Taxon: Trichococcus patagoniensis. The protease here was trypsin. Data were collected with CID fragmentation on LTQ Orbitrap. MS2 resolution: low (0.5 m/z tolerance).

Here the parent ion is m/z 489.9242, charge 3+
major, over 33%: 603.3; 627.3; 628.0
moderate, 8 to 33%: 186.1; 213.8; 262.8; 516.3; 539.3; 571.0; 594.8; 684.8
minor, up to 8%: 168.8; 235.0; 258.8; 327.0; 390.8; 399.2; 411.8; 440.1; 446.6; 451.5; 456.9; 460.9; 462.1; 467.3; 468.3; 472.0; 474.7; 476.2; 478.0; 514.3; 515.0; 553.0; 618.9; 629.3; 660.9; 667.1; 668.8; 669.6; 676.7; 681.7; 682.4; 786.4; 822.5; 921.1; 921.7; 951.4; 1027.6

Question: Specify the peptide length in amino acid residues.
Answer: Its length is 13 residues.

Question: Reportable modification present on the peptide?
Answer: Negative.

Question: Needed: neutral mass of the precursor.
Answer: First m/z − 1.00728, then × 3: 1466.751 Da.

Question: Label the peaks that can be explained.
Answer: y10++ 539.3 | y11++ 603.3 | y12++ 684.8 | b2+ 262.8 | a2+ 235.0

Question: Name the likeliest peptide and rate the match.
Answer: VYQGVVVSDKMDK (99%)

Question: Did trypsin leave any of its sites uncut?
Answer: 1, located after K10.

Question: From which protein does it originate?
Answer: Small ribosomal subunit protein uS17 (rpsQ, A0A2T5IP95), residues 10 to 22.